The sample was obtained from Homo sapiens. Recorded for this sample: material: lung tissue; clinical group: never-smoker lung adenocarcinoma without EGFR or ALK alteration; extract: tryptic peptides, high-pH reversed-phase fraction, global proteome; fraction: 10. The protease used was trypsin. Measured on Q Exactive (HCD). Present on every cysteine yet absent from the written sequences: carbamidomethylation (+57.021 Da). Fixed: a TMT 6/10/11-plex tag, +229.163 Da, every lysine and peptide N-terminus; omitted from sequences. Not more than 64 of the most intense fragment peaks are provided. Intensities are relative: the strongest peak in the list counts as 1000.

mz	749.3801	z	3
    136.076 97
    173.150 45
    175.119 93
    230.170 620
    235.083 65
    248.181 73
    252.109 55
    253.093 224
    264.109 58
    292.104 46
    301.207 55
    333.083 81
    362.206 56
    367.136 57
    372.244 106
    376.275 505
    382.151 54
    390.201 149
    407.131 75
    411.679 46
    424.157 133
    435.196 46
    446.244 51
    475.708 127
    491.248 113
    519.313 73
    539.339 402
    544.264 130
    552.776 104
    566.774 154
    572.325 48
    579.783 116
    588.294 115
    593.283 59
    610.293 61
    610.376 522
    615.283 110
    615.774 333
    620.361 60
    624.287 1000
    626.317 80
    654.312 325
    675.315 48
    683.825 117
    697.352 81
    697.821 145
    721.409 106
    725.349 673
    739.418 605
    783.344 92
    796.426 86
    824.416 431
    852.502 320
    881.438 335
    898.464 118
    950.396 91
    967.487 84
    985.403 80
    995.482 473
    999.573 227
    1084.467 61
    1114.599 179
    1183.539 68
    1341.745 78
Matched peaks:
136.076	immonium Y
230.170	cleaved tag
252.109	internal NH
253.093	internal HD
362.206	a1
367.136	internal NHD
376.275	y1
390.201	b1
424.157	internal GNHD
491.248	b2
539.339	y2
566.774	b8^2+
610.376	y3
615.283	b9-H2O^2+
615.774	b9-NH3^2+
624.287	b9^2+
626.317	a3
654.312	b3
697.352	a4
697.821	b10^2+
721.409	y4-H2O
725.349	b4
739.418	y4
796.426	a5
824.416	b5
852.502	y5
881.438	b6
967.487	a7
995.482	b7
999.573	y6
1114.599	y7
Top hit: CTYAVGNHDFIEAYK
Conf.: 0.99
Next best: none found
Formula: C96[13C]8H154N22[15N]2O29S
Theoretical neutral mass: 2245.1243 Da
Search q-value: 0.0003
Source protein: PCI domain-containing protein 2 (PCID2, Q5JVF3)
Location: 68-82
Protein's organism: Homo sapiens
Precursor neutral mass: 2245.118 Da
Order taken from the database: none